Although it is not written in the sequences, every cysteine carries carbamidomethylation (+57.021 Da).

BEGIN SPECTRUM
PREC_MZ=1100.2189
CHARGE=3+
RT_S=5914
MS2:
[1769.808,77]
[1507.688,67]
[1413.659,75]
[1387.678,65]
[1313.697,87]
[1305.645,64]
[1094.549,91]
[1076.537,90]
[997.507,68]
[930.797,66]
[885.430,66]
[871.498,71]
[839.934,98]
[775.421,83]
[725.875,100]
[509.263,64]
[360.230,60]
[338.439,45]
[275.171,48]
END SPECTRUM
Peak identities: {"275.171": "y(3)", "509.263": "y(5)", "725.875": "b(11)²⁺", "775.421": "b(12)²⁺", "839.934": "b(13)²⁺", "871.498": "b(7)", "997.507": "b(16)²⁺", "1076.537": "y(10)", "1094.549": "parent-NH3³⁺", "1305.645": "y(13)", "1313.697": "b(10)", "1507.688": "y(15)"}
Leading candidate: YRPLILDQWQHVELSDGTAHTITDAYAGK (90%)
Modified residues: none | Formula: C148H224N40O46 | Theoretical neutral mass: 3297.6418 Da | Residues whose order the peaks leave open: Y1-D7, Q8-Q10, S15-D16, G17-A19, H20-D24, A25-Y26, A27-K29

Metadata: Origin (species): Homo sapiens. Conditions of this sample: material: retinal pigment epithelium, organelle-enriched fraction; clinical group: early AMD (Minnesota Grading System stage 2). For digestion, trypsin was used. Source instrument: Orbitrap Fusion Lumos.